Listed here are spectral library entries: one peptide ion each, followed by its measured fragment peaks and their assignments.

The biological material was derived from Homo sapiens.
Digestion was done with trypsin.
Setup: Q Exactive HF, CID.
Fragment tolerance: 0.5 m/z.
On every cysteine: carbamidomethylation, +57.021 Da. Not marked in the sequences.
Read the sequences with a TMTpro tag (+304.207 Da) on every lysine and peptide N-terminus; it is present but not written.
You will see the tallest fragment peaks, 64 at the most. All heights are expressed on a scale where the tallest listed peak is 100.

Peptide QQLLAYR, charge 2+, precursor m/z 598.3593
1. [230.1,5]
2. [292.2,15]
3. [305.2,5]
4. [321.2,22] [y2-NH3]
5. [337.6,9]
6. [338.3,6] [y2]
7. [392.2,12] [y3-NH3]
8. [394.2,9]
9. [409.2,10] [y3]
10. [430.5,5]
11. [432.2,5]
12. [433.3,15] [b1]
13. [443.7,8]
14. [451.3,17]
15. [482.6,7]
16. [495.2,6]
17. [507.3,5]
18. [508.3,10]
19. [509.3,6]
20. [510.5,6]
21. [522.3,8] [y4]
22. [523.3,6]
23. [534.2,7]
24. [537.4,12]
25. [545.6,7]
26. [546.3,14]
27. [561.3,22] [b2]
28. [562.2,7] [b2 isotope]
29. [563.3,10]
30. [565.5,10]
31. [569.6,6]
32. [571.9,21]
33. [577.4,22]
34. [580.3,51]
35. [581.2,12]
36. [585.2,6]
37. [586.3,7]
38. [589.6,57] [prec-H2O++]
39. [592.3,9]
40. [674.4,26] [b3]
41. [690.4,14]
42. [744.7,6]
43. [759.4,6] [a4]
44. [763.4,18] [y6]
45. [764.4,7] [y6 isotope]
46. [765.4,6]
47. [787.5,32] [b4]
48. [817.0,7]
49. [858.6,47] [b5]
50. [859.7,5] [b5 isotope]
51. [891.6,7]
52. [966.5,15]
53. [1021.6,22] [b6]
54. [1034.5,11]
55. [1035.6,53]
56. [1036.6,26]
57. [1037.6,42]
58. [1038.6,100]
59. [1039.5,48]
60. [1040.6,83]
61. [1041.5,29]
62. [1065.5,6]
63. [1066.6,8]
64. [1068.5,6]
Confidence in the match: very high

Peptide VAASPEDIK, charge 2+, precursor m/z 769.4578
1. [230.2,3]
2. [305.3,8]
3. [376.3,21] [a1]
4. [392.2,4]
5. [404.3,51] [b1]
6. [405.2,4] [b1 isotope]
7. [447.3,3] [a2]
8. [450.3,3]
9. [451.3,46] [y1]
10. [452.3,4] [y1 isotope]
11. [473.3,4]
12. [475.3,31] [b2]
13. [491.3,11]
14. [518.4,4] [a3]
15. [522.3,3]
16. [546.4,43] [b3 or y2-H2O]
17. [563.5,4]
18. [564.4,99] [y2]
19. [565.4,10] [y2 isotope]
20. [605.4,6] [a4]
21. [615.4,9] [b4-H2O]
22. [632.4,3]
23. [633.4,64] [b4]
24. [634.4,6] [b4 isotope]
25. [654.8,3]
26. [669.4,9]
27. [679.4,17] [y3]
28. [680.4,3] [y3 isotope]
29. [724.6,3]
30. [733.6,3]
31. [734.5,4]
32. [737.5,6]
33. [743.2,5]
34. [746.5,3]
35. [751.5,15]
36. [754.6,3]
37. [760.5,25] [prec-H2O++]
38. [808.5,3] [y4]
39. [859.5,13] [b6]
40. [860.4,3] [b6 isotope]
41. [904.8,3]
42. [905.5,87] [y5]
43. [906.5,14] [y5 isotope]
44. [974.6,100] [b7]
45. [975.5,19]
46. [976.6,3]
47. [992.5,46] [y6]
48. [993.5,6] [y6 isotope]
49. [1063.5,27] [y7]
50. [1064.6,6] [y7 isotope]
51. [1087.6,26] [b8]
52. [1088.5,7] [b8 isotope]
53. [1134.6,67] [y8]
54. [1135.6,12] [y8 isotope]
55. [1233.6,7]
56. [1308.7,13]
57. [1376.7,9]
58. [1377.7,28]
59. [1378.7,17]
60. [1379.8,16]
61. [1380.7,42]
62. [1381.7,21]
63. [1382.8,41]
64. [1383.8,14]
Confidence in the match: very high

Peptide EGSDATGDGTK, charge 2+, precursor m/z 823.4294
1. [305.2,2]
2. [434.2,16] [b1]
3. [451.3,13] [y1]
4. [491.3,2] [b2]
5. [552.4,4] [y2]
6. [578.2,4]
7. [591.4,3] [y3-H2O]
8. [596.3,2]
9. [608.4,3]
10. [609.4,95] [y3]
11. [610.3,12] [y3 isotope]
12. [692.7,2]
13. [693.4,61] [b4]
14. [694.4,9] [b4 isotope]
15. [706.4,2] [y4-H2O]
16. [708.6,2]
17. [716.5,2]
18. [724.4,7] [y4]
19. [764.4,10] [b5]
20. [765.4,2] [b5 isotope]
21. [770.9,2]
22. [781.4,15] [y5]
23. [782.5,4] [y5 isotope]
24. [788.5,3]
25. [792.4,6]
26. [801.6,7]
27. [805.4,20]
28. [806.4,4]
29. [814.5,25] [prec-H2O++]
30. [847.4,3] [b6-H2O]
31. [865.4,9] [b6]
32. [866.4,3] [b6 isotope]
33. [882.4,13] [y6]
34. [883.5,2] [y6 isotope]
35. [922.4,4] [b7]
36. [935.5,4] [y7-H2O]
37. [953.5,54] [y7]
38. [954.6,11] [y7 isotope]
39. [1037.4,100] [b8]
40. [1038.5,20] [b8 isotope]
41. [1068.5,4] [y8]
42. [1155.6,2] [y9]
43. [1177.5,3] [b10-H2O]
44. [1195.5,8]
45. [1212.6,18] [y10]
46. [1213.5,6] [y10 isotope]
47. [1341.7,3]
48. [1414.6,2]
49. [1416.7,8]
50. [1417.7,3]
51. [1467.6,3]
52. [1468.7,2]
53. [1470.7,5]
54. [1471.7,3]
55. [1472.7,3]
56. [1473.7,2]
57. [1484.7,5]
58. [1485.7,21]
59. [1486.7,13]
60. [1487.7,14]
61. [1488.7,28]
62. [1489.7,13]
63. [1490.7,24]
64. [1491.7,11]
Confidence in the match: very high